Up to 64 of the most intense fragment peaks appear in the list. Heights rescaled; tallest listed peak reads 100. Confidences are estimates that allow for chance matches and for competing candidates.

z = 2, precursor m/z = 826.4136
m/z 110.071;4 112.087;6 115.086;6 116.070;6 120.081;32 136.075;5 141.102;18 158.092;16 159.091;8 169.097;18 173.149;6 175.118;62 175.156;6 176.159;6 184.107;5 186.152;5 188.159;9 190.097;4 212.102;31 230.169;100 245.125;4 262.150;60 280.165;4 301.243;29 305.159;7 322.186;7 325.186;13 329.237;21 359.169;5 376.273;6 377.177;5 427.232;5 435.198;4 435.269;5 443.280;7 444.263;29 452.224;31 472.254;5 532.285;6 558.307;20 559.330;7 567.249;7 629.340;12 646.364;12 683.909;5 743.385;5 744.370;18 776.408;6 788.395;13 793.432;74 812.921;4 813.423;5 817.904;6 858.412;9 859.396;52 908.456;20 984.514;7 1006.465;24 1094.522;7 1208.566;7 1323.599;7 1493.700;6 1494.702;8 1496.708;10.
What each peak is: y1 175.12, y2 322.19, y3 435.27, y5 646.36, y6 793.43, y7 908.46, y9 1094.52, y10 1208.57, y11 1323.60, b1 329.24, b2 444.26, b3 558.31, b4 629.34, b5 744.37, b6 859.40, b7 1006.47, y1-17 158.09, y2-17 305.16, y4-17 532.29, y6-17 776.41, a1 301.24, prec-17^2+ 817.90, int(PN-28) 184.11, int(PN) 212.10, int(FP) 245.13, int(PNL) 325.19, int(FPN) 359.17, int(FPNL) 472.25, Imm-R-17 112.09, Imm-F 120.08, cleaved tag 230.17
Top candidate: (+229.16)-VN(+0.98)NADDFPNLFR
Probability correct: 95%
Chemical formula: C71[13C]4H111N18[15N]O23
Mass error: -4.7 ppm
Intensity explained: 68%
Bond coverage: 10 of 11
Protein: Acetyl-CoA carboxylase 1 (Acaca, Q5SWU9)
Protein positions: 323-334
Observed mass: 1650.813 Da
Residues the ladder does not order: P8-N9

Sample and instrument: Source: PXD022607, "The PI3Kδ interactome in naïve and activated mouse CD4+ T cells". Species: Mus musculus. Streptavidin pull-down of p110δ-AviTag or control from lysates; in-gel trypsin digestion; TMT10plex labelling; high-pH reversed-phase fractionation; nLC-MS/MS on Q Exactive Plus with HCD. Experimental condition: material: CD4+ T cell blasts; extract: streptavidin affinity purification; mixed: p110δ-AviTag vs control pull-down, unstimulated vs TCR-stimulated. Cleaved with trypsin. Acquisition details: instrument Q Exactive Plus, fragmentation HCD.